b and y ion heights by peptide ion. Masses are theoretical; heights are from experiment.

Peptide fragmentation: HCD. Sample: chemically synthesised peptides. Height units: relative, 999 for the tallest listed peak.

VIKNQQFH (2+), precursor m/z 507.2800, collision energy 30
-----
(801.400,999) = y6
(673.305,559) = y5
(559.262,70) = y4
(457.746,509) = y7++
(455.298,50) = b4
(431.204,90) = y3
(401.204,839) = y6++
(303.145,140) = y2
(213.160,250) = b2
(156.077,509) = y1
-----

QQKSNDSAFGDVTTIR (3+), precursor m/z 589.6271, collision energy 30
-----
(1066.553,10) = y10
(979.521,90) = y9
(908.484,460) = y8
(859.390,80) = b8
(788.353,20) = b7
(761.415,999) = y7
(755.878,30) = y14++
(704.394,260) = y6
(701.321,20) = b6
(589.757,20) = b11++
(589.367,320) = y5
(532.244,20) = b10++
(490.298,410) = y4
(454.745,80) = y8++
(430.199,50) = b8++
(394.680,30) = b7++
(389.251,100) = y3
(351.164,20) = b6++
(288.203,20) = y2
(257.124,30) = b2
(175.119,60) = y1
-----

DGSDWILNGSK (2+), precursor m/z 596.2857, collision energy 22
-----
(1019.516,130) = y9
(958.427,30) = b9
(932.484,470) = y8
(901.405,50) = b8
(817.457,719) = y7
(787.362,120) = b7
(674.278,310) = b6
(631.377,939) = y6
(561.194,380) = b5
(538.772,60) = y10++
(518.293,999) = y5
(510.261,160) = y9++
(466.745,40) = y8++
(409.232,70) = y7++
(405.209,430) = y4
(375.115,360) = b4
(291.166,240) = y3
(260.088,260) = b3
(234.145,60) = y2
(173.056,180) = b2
(147.113,80) = y1
-----